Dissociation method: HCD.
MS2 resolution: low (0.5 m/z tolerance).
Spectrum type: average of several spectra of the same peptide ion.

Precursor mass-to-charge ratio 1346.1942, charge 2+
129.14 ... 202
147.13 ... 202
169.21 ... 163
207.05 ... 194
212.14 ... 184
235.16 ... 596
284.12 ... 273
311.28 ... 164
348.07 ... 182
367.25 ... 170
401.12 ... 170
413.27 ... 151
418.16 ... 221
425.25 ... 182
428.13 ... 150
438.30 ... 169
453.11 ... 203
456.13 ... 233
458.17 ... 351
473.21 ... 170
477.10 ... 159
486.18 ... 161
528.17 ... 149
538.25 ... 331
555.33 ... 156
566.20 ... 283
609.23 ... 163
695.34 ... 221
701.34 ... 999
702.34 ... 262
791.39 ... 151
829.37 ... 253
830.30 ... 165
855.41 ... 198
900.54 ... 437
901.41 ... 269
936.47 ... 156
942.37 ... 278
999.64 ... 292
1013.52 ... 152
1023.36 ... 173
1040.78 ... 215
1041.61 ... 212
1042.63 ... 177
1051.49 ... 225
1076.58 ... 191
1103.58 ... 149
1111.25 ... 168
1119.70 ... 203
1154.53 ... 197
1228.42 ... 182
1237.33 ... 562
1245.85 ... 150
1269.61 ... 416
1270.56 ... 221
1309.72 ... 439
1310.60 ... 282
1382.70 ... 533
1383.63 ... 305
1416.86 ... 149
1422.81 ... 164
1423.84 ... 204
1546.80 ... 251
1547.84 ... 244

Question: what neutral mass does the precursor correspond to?
The neutral mass is 2690.374 Da, from (m/z − 1.00728) × 2.

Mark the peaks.
701.34 y7+, 1237.33 y24++, 1382.70 b12+, 1309.72 y14+, 900.54 y10+, 1269.61 b11+, 538.25 a5+, 1383.63 b12+ iso1, 999.64 y11+, 566.20 b5+, 1310.60 y14+ iso1, 942.37 b8+, 901.41 y10+ iso1, 702.34 y7+ iso1, 829.37 y9+, 1270.56 b11+ iso1, 418.16 y4+, 695.34 b6+, 453.11 b4+, 147.13 y1+, 129.14 y1-H2O+, 855.41 b7+, 1154.53 b10+, 425.25 a4+, 1023.36 b9-H2O+, 1111.25 y22-H2O++, 830.30 y9+ iso1, 1422.81 y15+, 1013.52 a9+

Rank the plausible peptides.
AFPHLEC[Carbamidomethyl]SVLDLPNVVAGAPADTAVK (prob. 99%)

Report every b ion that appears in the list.
b4, b5, b6, b7, b8, b10, b11 and b12.

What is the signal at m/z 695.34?
The peak at m/z 695.34 belongs to b6+, i.e. the first 6 residues (AFPHLE), charge 1+.